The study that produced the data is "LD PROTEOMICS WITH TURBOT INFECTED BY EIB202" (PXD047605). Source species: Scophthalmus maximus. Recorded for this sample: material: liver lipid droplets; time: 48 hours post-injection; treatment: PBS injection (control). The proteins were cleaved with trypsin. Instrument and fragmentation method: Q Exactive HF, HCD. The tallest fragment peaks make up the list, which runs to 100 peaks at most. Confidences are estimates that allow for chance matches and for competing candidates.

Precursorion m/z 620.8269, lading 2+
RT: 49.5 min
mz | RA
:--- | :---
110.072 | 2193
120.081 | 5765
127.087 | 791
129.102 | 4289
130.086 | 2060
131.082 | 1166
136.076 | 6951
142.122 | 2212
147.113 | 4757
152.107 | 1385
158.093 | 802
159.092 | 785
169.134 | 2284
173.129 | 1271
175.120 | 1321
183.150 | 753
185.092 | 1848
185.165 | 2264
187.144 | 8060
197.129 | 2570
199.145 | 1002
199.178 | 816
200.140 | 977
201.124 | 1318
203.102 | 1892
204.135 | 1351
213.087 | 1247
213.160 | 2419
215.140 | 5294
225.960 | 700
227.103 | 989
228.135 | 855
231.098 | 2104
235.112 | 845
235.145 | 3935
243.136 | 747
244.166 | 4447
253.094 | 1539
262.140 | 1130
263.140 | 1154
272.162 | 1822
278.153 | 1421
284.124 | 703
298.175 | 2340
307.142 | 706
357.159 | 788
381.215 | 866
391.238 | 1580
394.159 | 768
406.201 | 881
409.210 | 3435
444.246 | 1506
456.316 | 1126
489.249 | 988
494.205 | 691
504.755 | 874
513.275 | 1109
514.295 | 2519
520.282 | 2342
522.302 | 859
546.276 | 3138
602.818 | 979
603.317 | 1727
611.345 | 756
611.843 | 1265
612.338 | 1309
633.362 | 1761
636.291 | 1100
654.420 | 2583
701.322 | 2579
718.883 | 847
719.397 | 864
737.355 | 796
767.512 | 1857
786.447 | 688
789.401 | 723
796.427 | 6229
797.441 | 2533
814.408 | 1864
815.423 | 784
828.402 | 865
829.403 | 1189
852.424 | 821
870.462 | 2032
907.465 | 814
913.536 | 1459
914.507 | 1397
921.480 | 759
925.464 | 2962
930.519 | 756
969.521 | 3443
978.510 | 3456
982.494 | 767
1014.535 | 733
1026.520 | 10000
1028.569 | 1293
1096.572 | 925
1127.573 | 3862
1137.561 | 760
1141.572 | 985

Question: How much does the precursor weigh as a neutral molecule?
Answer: By the relation M = (m/z − 1.00728) × 2, M is 1239.639 Da.

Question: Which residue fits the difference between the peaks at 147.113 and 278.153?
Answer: Gap of 131.040 observed, consistent with residue mass 131.040 for methionine (M).

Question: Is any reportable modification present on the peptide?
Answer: The answer is no.

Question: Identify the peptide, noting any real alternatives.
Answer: LTTEYLELMK (0.99)

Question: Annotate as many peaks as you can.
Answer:
- y8+, 1026.520
- a2+, 187.144
- imm. Y, 136.076
- y6+, 796.427
- b2+, 215.140
- y1+, 147.113
- y1-H2O+, 129.102
- y9+, 1127.573
- y7+, 925.464
- b2-H2O+, 197.129
- y4+, 520.282
- b3-H2O+, 298.175
- y1-NH3+, 130.086
- y5+, 633.362
- y3+, 391.238
- y2+, 278.153
- internal EYL, 406.201
- y8-H2O++, 504.755
- y7-H2O+, 907.465
- internal TEY, 394.159

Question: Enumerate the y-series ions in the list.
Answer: y1, y2, y3, y4, y5, y6, y7, y8 and y9.

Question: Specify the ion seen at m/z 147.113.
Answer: Peak at m/z 147.113, assigned y1+: the last residue (K), charge 1+.

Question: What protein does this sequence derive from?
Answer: Inhibitor of nuclear factor kappa-B kinase subunit alpha (F2P81_020168, A0A6A4S337), residues 962 to 971 (other genes whose proteins hold it: 2).